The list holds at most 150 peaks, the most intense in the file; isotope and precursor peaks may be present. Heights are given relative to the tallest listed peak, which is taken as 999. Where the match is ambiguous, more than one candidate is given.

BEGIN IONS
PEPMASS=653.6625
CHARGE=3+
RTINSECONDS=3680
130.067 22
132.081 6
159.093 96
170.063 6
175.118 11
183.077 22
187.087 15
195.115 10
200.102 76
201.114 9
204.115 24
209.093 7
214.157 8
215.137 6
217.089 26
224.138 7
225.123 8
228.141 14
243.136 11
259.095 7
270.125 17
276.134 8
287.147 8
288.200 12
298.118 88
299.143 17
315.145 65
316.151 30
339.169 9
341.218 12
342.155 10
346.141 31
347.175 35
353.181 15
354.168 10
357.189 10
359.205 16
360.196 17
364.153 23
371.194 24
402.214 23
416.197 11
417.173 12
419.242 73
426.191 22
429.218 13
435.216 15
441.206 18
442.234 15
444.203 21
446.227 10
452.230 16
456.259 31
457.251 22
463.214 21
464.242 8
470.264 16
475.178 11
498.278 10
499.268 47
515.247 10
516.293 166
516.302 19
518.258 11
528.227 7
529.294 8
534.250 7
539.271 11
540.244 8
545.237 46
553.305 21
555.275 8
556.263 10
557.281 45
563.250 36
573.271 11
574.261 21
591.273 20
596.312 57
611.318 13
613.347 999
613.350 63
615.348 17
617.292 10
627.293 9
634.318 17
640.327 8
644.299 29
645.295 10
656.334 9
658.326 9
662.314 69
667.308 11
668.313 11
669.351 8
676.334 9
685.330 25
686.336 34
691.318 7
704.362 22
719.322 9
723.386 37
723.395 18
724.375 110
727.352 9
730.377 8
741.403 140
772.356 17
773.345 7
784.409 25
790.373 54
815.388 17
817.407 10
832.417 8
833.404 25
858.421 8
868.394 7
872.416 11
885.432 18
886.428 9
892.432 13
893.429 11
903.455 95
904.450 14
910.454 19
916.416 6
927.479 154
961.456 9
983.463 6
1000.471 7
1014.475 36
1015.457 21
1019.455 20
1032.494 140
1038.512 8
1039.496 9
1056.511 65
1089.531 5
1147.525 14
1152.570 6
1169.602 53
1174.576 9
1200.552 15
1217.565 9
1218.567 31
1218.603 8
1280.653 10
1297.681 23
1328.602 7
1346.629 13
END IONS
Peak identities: imm W at 159.093 | y1 at 175.118 | b2-NH3 at 183.077 | internal PP at 195.115 | b2 at 200.102 | internal LE-CO at 215.137 | internal LE-H2O at 225.123 | internal LE at 243.136 | internal QF at 276.134 | internal WQ-CO at 287.147 | internal WQ at 315.145 | internal SEV at 316.151 | internal VQL at 341.218 | b3 at 347.175 | internal QLE-H2O at 353.181 | internal QLE at 371.194 | y3-NH3 at 402.214 | b4-H2O at 416.197 | b4-NH3 at 417.173 | y3 at 419.242 | y7²⁺ at 464.242 | internal EVQL at 470.264 | y4-H2O at 498.278 | y4-NH3 at 499.268 | y4 at 516.293 | b5-H2O at 545.237 | b5 at 563.250 | y5-NH3 at 596.312 | y5 at 613.347 | a6 at 634.318 | y10-H2O²⁺ at 640.327 | b6-H2O at 644.299 | b6 at 662.314 | y6-NH3 at 724.375 | y6 at 741.403 | b7-H2O at 772.356 | b7-NH3 at 773.345 | b7 at 790.373 | b8-H2O at 885.432 | b8-H2O isotope at 886.428 | b8 at 903.455 | y7-NH3 at 910.454 | y7 at 927.479 | b9-H2O at 1014.475 | b9-NH3 at 1015.457 | b9 at 1032.494 | y8-H2O at 1038.512 | y8-NH3 at 1039.496 | y8 at 1056.511 | y9-NH3 at 1152.570 | y9 at 1169.602 | b10-H2O at 1200.552 | b10 at 1218.567 | y10-NH3 at 1280.653 | y10 at 1297.681 | b11-H2O at 1328.602 | b11 at 1346.629
Peptide call: AQFSEVQLEWQPPPFR - 99%
Calculated monoisotopic mass: 1957.9686 Da; Precursor error: -1.5 ppm; Stretches of unproven order: A1-Q2, S4-E5, P14-F15

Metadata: Protease: trypsin.